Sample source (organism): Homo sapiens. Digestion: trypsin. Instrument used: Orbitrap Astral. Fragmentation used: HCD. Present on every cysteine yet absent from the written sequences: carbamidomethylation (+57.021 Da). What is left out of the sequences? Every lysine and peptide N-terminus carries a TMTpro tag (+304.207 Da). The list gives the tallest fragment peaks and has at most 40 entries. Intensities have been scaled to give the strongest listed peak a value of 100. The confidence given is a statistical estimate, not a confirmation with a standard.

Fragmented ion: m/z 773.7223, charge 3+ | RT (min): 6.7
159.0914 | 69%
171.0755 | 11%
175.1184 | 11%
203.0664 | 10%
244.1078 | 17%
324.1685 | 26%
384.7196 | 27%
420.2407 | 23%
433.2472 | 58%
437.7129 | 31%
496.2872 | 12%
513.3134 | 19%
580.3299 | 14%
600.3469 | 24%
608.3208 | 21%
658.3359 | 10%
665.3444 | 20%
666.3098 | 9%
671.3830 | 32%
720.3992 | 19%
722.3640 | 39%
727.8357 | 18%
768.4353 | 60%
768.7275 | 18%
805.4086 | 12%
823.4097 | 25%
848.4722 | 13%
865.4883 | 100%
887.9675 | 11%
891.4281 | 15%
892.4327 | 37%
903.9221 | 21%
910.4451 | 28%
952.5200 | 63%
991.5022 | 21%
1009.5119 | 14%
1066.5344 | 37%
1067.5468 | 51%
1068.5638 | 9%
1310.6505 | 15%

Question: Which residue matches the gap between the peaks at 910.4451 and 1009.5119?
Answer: The gap equals 99.0668 and corresponds to valine (V), which has a residue mass of 99.0684.

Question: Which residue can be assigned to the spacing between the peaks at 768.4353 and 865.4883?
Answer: For a gap of 97.0530, the match is proline (P), with residue mass 97.0528.

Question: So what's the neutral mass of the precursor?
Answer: Multiplying (m/z − 1.00728) by 3 gives a neutral mass of 2318.145 Da.

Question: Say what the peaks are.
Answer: {"159.0914": "imm. W", "175.1184": "y1", "203.0664": "internal-DS", "244.1078": "internal-GW", "384.7196": "y7²⁺", "420.2407": "b1", "433.2472": "y8²⁺", "496.2872": "y4-NH3", "513.3134": "y4", "580.3299": "a3", "600.3469": "y5", "608.3208": "b3", "665.3444": "b4", "671.3830": "y6", "722.3640": "b5", "768.4353": "y7", "823.4097": "b6", "865.4883": "y8", "892.4327": "b7-H2O", "910.4451": "b7", "952.5200": "y9", "991.5022": "b8-H2O", "1009.5119": "b8", "1066.5344": "b9", "1067.5468": "y10", "1310.6505": "y12"}

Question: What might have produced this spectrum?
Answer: N(deam)STGGTSVGWDSPPASPLQR
Probability correct: 0.99

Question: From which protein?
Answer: Alpha-1-syntrophin (SNTA1, Q13424), residues 178 to 197.

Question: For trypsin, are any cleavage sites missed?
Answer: No site was missed.